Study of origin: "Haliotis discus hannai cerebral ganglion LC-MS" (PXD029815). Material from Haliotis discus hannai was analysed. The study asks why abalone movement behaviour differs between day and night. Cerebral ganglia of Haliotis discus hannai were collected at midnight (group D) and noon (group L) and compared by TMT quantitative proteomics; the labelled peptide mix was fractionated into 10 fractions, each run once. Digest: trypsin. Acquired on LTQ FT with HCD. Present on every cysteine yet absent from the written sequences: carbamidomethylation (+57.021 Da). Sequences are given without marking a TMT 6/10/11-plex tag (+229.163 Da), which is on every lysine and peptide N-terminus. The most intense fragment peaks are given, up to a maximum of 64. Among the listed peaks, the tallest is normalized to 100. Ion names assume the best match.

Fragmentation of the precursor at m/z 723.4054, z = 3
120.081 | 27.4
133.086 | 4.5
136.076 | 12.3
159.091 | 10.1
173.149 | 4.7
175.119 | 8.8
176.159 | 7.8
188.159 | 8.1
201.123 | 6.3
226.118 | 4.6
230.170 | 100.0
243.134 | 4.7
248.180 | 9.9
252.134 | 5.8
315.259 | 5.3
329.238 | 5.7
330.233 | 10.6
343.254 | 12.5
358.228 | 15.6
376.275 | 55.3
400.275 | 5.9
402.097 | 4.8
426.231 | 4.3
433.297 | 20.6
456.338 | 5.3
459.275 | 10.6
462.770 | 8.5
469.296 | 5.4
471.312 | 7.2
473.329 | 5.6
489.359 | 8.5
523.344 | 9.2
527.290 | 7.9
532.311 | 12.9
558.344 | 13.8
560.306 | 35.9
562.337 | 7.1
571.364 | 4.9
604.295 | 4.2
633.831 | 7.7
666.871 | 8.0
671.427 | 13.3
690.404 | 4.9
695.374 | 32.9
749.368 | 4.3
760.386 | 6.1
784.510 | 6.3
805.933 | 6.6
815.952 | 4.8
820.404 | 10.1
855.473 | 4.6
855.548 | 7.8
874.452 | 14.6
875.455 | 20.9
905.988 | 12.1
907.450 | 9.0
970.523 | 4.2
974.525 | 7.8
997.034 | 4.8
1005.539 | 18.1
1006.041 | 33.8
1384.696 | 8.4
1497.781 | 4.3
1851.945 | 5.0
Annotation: 376.275 is y1 | 433.297 is y2 | 562.337 is y3 | 690.404 is y4 | 527.290 is y7++ | 1384.696 is y10 | 1497.781 is y11 | 805.933 is y12++ | 855.473 is y13++ | 905.988 is y14++ | 358.228 is b1 | 459.275 is b2 | 558.344 is b3 | 671.427 is b4 | 784.510 is b5 | 855.548 is b6 | 330.233 is a1 | 230.170 is whole tag
Candidates, best first:
1. QTVLIAMEELVQEGK + a sodium ion in place of a proton (+21.982 Da) (site open) (0.90)
Observed mass: 2167.194 Da